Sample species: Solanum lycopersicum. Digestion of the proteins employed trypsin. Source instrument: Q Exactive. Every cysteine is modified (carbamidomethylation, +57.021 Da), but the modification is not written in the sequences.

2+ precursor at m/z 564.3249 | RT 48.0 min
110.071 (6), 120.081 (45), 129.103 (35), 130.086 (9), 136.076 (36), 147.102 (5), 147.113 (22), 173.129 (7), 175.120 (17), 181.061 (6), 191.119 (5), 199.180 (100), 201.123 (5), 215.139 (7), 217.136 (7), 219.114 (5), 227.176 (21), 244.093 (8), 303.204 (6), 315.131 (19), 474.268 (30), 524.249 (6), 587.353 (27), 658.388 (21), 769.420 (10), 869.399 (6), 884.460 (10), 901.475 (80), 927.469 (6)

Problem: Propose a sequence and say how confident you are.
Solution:
#1 LIDQALGNGVK [99%]

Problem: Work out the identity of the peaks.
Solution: y1 147.11, y3 303.20, y5 474.27, y6 587.35, y7 658.39, y9 901.48, b2 227.18, y1-H2O 129.10, y1-NH3 130.09, y8-NH3 769.42, a2 199.18, int(DQ) 244.09, int(DQA) 315.13